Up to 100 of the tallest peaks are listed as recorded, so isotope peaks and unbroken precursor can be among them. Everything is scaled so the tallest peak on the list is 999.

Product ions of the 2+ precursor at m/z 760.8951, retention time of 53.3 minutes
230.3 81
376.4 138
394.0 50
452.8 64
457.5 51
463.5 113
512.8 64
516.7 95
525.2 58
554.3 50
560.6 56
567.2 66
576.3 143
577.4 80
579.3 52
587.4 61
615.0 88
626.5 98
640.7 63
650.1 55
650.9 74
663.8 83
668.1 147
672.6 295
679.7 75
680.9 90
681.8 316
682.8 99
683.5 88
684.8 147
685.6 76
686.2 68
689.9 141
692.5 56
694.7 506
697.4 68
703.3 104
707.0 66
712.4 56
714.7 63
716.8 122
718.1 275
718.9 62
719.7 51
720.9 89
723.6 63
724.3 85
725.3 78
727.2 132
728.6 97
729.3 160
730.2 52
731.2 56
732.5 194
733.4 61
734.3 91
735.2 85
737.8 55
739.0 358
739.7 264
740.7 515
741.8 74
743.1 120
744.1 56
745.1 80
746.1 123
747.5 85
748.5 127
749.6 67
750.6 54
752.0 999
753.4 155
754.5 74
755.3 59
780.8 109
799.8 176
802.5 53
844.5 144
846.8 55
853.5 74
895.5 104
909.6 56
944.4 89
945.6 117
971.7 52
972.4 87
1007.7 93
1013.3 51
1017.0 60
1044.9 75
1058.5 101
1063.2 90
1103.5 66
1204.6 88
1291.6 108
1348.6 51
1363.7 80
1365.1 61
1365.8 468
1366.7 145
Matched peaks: 376.4 -> y1 +K(+229.16), 463.5 -> y2 +S, 626.5 -> y3 +Y, 740.7 -> y4 +N, 853.5 -> y5 +I, 1103.5 -> y7 +C(+45.99)T, 1204.6 -> y8 +T, 567.2 -> b3 +(+229.16)-STC(+45.99), 895.5 -> b6 +TIN, 1058.5 -> b7 +Y, 723.6 -> y4-NH3, 752.0 -> precursor-H2O++, 741.8 -> y4 isotope
Interpretation: (+229.16)-STC(+45.99)TINYSK(+229.16) - 99%
Modified residues: a TMT 6/10/11-plex tag on the N-terminus, methylthio (MMTS) blocking on C3 and a TMT 6/10/11-plex tag on K9 | Formula: C59[13C]8H111N13[15N]2O20S2 | Calculated mass: 1519.7780 Da | Intensity explained: 21% | Cleavages seen: 8 of 8 | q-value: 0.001 | From protein: Alpha-aminoadipic semialdehyde dehydrogenase (ALDH7A1, P49419) | Taxon: Homo sapiens | Stretches of unproven order: none

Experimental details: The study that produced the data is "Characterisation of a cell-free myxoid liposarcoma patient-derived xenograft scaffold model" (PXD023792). Origin (species): Homo sapiens. The digest was prepared with trypsin. The spectra come from Orbitrap Fusion, and fragmentation was by CID. MS2 resolution: low (0.5 m/z tolerance).